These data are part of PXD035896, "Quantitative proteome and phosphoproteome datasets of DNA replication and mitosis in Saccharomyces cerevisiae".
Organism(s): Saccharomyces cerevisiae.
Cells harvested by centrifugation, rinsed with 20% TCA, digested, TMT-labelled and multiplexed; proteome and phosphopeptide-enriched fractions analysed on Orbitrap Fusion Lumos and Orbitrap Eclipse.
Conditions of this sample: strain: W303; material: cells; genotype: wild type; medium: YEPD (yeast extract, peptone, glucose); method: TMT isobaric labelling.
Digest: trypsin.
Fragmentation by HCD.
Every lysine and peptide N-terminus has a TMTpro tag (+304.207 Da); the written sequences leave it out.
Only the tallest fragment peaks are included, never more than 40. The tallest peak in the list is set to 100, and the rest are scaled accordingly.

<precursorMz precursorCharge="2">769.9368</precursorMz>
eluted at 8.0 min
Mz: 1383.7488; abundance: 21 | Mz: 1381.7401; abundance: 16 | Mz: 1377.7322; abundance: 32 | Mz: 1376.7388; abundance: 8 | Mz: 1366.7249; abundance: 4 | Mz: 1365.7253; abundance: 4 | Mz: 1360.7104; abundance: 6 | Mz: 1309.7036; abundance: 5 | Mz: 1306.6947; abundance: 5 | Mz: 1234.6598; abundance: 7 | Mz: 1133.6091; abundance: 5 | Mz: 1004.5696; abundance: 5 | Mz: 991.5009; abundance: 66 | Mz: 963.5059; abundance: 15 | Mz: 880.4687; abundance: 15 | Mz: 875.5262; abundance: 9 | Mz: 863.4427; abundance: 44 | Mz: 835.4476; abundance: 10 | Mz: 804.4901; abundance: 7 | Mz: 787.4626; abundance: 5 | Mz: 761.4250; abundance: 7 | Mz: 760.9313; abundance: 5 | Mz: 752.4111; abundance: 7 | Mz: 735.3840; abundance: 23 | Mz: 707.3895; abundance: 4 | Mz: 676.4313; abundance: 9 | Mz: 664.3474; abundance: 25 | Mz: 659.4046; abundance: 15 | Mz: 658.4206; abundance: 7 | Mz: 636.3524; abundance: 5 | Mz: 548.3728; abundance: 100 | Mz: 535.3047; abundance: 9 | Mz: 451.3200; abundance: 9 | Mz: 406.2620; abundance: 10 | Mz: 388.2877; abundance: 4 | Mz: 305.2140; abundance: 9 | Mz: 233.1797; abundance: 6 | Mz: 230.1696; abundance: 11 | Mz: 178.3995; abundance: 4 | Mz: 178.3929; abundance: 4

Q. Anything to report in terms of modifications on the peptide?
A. No, there is none to report.

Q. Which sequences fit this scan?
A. TEEAQQPK
Certainty: 99%

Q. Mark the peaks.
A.
548.3728	y2
991.5009	b6
863.4427	b5
664.3474	b3
735.3840	b4
659.4046	y3-NH3
963.5059	a6
835.4476	a5
406.2620	b1
305.2140	tag ion
676.4313	y3
535.3047	b2
875.5262	y5
451.3200	y1
761.4250	p-NH3^2
658.4206	y3-H2O
804.4901	y4
1004.5696	y6
787.4626	y4-NH3
636.3524	a3
1133.6091	y7
760.9313	p-H2O^2
707.3895	a4

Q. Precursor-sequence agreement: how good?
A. theoretical_mz=769.9371; error=-0.4 ppm.

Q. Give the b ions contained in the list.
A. b1, b2, b3, b4, b5 and b6.